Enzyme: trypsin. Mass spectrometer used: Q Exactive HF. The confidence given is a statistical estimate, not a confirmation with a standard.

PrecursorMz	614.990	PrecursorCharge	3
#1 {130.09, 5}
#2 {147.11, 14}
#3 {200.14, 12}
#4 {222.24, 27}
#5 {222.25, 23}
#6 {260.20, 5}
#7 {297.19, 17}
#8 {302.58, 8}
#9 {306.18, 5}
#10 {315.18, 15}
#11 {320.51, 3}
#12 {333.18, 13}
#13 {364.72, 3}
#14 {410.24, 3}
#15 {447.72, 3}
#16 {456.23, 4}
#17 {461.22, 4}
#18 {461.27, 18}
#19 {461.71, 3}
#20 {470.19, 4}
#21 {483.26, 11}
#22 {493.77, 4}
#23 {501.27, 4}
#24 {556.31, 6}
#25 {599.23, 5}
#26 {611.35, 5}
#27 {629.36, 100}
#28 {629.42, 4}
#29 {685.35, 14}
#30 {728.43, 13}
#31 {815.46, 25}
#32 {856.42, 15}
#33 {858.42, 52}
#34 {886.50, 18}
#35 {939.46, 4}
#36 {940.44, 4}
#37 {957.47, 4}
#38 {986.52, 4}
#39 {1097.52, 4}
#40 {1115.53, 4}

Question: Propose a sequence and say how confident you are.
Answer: KAVEGAENGTASVPAKGEK
Confidence in the match: high, 99%

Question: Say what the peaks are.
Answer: y6 at 629.36 | y8 at 815.46 | y4 at 461.27 | y9 at 886.50 | PAK internal at 297.19 | b9 at 856.42 | y6++ at 315.18 | b7 at 685.35 | y1 at 147.11 | y7 at 728.43 | y3 at 333.18 | b2 at 200.14 | PAKGE internal at 483.26 | b6 at 556.31 | y6-H2O at 611.35 | y6-H2O++ at 306.18 | y1-NH3 at 130.09 | b12-H2O at 1097.52 | b12 at 1115.53 | b10-NH3 at 940.44 | b10 at 957.47 | b10-H2O at 939.46 | b4-H2O at 410.24 | y7++ at 364.72

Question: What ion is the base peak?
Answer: Peak m/z 629.36 -> y6: the last 6 residues (PAKGEK), charge 1+.

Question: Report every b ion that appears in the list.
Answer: b2, b6, b7, b9, b10 and b12.